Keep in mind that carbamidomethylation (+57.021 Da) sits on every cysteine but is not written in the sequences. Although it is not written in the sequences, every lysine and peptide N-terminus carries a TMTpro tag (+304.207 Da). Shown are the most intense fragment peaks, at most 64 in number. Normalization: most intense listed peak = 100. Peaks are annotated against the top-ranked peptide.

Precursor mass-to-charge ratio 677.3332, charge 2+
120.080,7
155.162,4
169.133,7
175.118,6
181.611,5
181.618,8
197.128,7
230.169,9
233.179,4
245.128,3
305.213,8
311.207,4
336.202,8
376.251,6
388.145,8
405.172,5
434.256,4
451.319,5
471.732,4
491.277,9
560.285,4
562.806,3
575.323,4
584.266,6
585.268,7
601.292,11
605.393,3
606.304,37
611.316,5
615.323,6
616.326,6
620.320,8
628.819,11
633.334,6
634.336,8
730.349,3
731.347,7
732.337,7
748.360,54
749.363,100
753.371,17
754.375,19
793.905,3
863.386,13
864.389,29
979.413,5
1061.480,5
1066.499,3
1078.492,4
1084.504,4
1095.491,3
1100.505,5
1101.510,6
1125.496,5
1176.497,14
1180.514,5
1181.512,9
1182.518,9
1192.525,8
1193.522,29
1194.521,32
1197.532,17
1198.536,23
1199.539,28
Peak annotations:
405.172,y3 +RDD
601.292,y5 +PV
748.360,y6 +F
863.386,y7 +D
376.251,b1 +A
491.277,b2 +D
606.304,b3 +D
753.371,b4 +F
388.145,y3-NH3
584.266,y5-NH3
730.349,y6-H2O
120.080,imm F
305.213,cleaved tag
Top candidate: ADDFPVRDD (99%)
Elemental formula: C52[13C]7H89N13[15N]2O21; Calculated monoisotopic mass: 1352.6533 Da; Precursor error: -1.1 ppm; Explained intensity: 26%; Backbone bonds with an ion: 5 of 8; Protein: Rab-like protein 6 (RABL6, Q3YEC7); Protein positions: 586-594; Neutral mass: 1352.652 Da; Order not shown by the fragments: P5-V6, R7-D9

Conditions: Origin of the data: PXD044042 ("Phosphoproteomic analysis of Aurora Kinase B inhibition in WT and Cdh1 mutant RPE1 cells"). Sample: Homo sapiens. Sample conditions: strain: RPE1; material: cells; tmt mix: wild type and Cdh1 mutant, barasertib and untreated. The peptides result from digestion with trypsin. Setup: Orbitrap Eclipse, HCD.